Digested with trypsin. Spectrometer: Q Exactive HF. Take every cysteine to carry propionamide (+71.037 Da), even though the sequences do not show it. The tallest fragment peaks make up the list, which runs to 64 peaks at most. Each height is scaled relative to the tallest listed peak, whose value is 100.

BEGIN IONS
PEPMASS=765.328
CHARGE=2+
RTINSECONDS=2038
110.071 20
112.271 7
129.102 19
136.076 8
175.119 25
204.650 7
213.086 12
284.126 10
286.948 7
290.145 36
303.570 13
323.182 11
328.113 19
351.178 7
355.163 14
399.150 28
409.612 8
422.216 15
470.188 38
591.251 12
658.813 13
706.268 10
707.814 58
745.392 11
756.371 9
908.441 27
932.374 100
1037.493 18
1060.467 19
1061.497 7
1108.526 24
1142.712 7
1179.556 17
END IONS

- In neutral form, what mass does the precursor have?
  1528.641 Da, found by subtracting 1.00728 from the m/z and multiplying the difference by 2.

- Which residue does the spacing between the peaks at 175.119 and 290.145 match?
  The two peaks differ by 115.026; this matches aspartate (D), residue mass 115.027.

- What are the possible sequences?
  DPDAAKPEDWDDR
Probability: 99%

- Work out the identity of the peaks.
  175.119 = y1 | 213.086 = b2 | 284.126 = int(PDA) | 290.145 = y2 | 328.113 = b3 | 355.163 = int(PDAA) | 399.150 = b4 | 470.188 = b5 | 591.251 = y4 | 707.814 = y12++ | 932.374 = y7 | 1060.467 = y8
Likely interfering peptide: VGGHAAEYGAEALER (2+), giving 351.178 = b4 | 422.216 = b5 | 908.441 = y8 | 1037.493 = y9 | 1108.526 = y10 | 1179.556 = y11